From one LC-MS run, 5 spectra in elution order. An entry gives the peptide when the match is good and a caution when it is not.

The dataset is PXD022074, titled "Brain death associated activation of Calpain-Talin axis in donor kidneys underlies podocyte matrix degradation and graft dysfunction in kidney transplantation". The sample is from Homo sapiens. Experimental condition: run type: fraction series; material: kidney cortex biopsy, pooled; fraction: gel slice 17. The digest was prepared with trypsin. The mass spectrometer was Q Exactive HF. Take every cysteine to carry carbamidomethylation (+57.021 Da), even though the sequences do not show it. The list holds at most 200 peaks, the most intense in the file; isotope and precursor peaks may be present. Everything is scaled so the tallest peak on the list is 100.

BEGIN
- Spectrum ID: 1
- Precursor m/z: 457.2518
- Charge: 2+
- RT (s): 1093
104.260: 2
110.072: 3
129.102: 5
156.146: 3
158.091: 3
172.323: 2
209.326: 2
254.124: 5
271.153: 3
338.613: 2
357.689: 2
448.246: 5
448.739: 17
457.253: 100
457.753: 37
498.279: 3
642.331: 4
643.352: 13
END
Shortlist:
#1 NRVQSGPR (0.70)
#2 something unlisted (0.30)
Labelled peaks: 158.091: y1-NH3, 254.124: b2-NH3, 271.153: b2, 448.246: precursor-H2O 2+, 448.739: precursor-NH3 2+, 457.253: precursor 2+, 457.753: precursor 2+ 13C, 498.279: b4, 642.331: b6, 643.352: y6

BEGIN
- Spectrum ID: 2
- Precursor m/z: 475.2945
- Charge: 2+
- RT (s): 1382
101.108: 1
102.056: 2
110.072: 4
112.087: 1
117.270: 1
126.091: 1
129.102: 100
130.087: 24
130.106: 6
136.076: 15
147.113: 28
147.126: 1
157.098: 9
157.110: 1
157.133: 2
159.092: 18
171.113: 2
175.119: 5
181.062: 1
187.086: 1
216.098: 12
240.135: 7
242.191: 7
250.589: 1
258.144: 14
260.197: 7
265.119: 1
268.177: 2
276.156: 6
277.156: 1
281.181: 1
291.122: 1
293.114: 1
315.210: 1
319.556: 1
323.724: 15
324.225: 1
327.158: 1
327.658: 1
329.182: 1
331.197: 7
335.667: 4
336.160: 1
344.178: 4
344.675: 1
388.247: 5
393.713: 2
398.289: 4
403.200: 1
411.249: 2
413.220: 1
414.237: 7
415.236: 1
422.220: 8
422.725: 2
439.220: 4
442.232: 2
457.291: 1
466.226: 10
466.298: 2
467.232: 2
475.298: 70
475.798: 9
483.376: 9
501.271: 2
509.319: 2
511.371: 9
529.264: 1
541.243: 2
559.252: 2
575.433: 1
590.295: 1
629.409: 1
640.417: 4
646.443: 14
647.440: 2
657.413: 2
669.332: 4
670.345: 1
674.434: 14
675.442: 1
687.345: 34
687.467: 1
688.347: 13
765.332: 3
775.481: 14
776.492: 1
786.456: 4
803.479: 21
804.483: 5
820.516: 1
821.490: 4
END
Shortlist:
#1 KILREYK (0.65)
#2 RKLIYEK (0.10)
#3 something unlisted (0.25)
More than one sequence is compatible with the scan.
Labelled peaks, assuming the first: 101.108: a1, 102.056: immonium E, 112.087: immonium R-NH3, 129.102: y1-H2O, 130.087: y1-NH3, 130.106: y1-H2O 13C, 136.076: immonium Y, 147.113: y1, 411.249: y6 2+, 439.220: y3, 475.298: precursor 2+, 475.798: precursor 2+ 13C, 483.376: a4, 511.371: b4, 640.417: b5, 775.481: a6, 786.456: b6-NH3, 803.479: b6, 804.483: b6 13C, 821.490: y6

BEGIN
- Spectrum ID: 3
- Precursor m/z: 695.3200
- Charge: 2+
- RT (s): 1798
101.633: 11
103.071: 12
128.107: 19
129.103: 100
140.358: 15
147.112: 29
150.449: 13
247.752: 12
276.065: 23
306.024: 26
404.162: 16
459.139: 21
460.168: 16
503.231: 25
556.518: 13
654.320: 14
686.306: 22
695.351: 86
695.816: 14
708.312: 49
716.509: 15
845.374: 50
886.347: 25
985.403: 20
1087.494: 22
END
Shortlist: unassigned

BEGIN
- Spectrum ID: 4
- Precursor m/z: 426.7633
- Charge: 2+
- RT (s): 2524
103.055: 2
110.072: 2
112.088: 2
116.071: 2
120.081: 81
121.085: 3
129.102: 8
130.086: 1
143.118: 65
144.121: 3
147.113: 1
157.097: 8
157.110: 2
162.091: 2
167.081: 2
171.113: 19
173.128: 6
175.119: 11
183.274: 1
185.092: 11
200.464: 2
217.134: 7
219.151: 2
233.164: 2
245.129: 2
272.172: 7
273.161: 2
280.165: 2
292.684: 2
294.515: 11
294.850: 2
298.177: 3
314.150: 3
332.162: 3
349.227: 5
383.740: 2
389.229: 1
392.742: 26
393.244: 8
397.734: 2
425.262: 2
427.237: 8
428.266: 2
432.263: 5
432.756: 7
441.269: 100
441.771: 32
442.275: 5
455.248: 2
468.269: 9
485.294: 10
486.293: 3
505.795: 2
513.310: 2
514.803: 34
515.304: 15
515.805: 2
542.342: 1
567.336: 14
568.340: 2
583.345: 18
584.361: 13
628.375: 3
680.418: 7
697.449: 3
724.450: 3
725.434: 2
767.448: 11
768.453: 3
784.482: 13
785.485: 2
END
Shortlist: no reliable match

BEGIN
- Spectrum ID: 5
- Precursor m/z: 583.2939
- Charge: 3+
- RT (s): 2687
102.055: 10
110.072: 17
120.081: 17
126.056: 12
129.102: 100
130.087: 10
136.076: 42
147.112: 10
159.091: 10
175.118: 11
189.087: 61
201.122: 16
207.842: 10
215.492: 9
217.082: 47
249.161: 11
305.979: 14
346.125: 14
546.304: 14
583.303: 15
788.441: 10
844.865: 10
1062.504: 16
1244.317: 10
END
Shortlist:
#1 SEEVLKNCEIVNWK (0.90)
Mods: only the fixed ones; Precursor mass error: -0.7 ppm; Intensity explained: 59%; Bonds covered: 5 of 13; From protein: Glycine N-acyltransferase-like protein 1 (GLYATL1, Q969I3); Protein positions: 85-98; Protein's organism: Homo sapiens; Order not fixed by the main ion series: S1-E2, V4-K6, N7-I10, V11-W13
Labelled peaks: 102.055: immonium E, 129.102: y1-H2O, 130.087: y1-NH3, 147.112: y1, 159.091: immonium W, 189.087: a2, 217.082: b2, 346.125: b3, 546.304: y4, 1062.504: y8